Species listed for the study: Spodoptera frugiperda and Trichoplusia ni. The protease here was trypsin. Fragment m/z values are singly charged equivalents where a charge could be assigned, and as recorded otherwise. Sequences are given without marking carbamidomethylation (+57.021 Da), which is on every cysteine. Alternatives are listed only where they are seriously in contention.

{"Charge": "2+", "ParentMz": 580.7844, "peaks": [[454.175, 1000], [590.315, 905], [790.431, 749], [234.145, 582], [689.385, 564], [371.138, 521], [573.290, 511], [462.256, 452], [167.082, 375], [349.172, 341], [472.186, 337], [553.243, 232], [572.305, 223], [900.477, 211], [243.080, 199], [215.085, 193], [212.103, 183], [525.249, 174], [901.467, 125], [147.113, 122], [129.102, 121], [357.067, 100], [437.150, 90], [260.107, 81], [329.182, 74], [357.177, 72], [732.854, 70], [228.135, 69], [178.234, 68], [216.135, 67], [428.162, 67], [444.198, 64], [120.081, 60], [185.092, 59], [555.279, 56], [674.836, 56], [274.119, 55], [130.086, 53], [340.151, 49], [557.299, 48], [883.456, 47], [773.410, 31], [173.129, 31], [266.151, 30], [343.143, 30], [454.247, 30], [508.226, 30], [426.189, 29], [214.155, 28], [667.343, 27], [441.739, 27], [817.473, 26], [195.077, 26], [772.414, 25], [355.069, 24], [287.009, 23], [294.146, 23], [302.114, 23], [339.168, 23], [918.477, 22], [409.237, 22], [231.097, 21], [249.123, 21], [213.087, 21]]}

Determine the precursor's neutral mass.
1159.554 Da, which is the difference m/z − 1.00728 multiplied by 2.

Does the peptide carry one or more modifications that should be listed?
Yes, it bears cyclisation to pyroglutamate on the N-terminus.

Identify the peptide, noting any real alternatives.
{"[Gln->pyro-Glu]-QMQTVQLDSK": "high"}

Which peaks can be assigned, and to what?
147.113: y1
234.145: y2
349.172: y3
462.256: y4
590.315: y5
689.385: y6
790.431: y7
243.080: b2
371.138: b3
472.186: b4
129.102: y1-H2O
130.086: y1-NH3
216.135: y2-H2O
572.305: y5-H2O
573.290: y5-NH3
772.414: y7-H2O
773.410: y7-NH3
900.477: y8-H2O
901.467: y8-NH3
454.175: b4-H2O
553.243: b5-H2O
215.085: a2
343.143: a3
228.135: internal VQ
260.107: internal MQ
329.182: internal QTV
357.177: internal QLD

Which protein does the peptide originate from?
Guanine nucleotide-binding protein-like 3 homolog (LOC118281266, A0A2H1W0I7, Spodoptera frugiperda), residues 304 to 313; number of other genes with the same peptide: 1.

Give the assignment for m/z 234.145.
The peak at m/z 234.145 is the ion y2, which here means the last 2 residues (SK), charge 1+.

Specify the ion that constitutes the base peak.
The ion b4-H2O gives the peak at m/z 454.175; it corresponds to the first 4 residues (QMQT), charge 1+ after loss of water.

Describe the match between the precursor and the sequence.
Theoretical m/z 580.7844; mass error -0.1 ppm.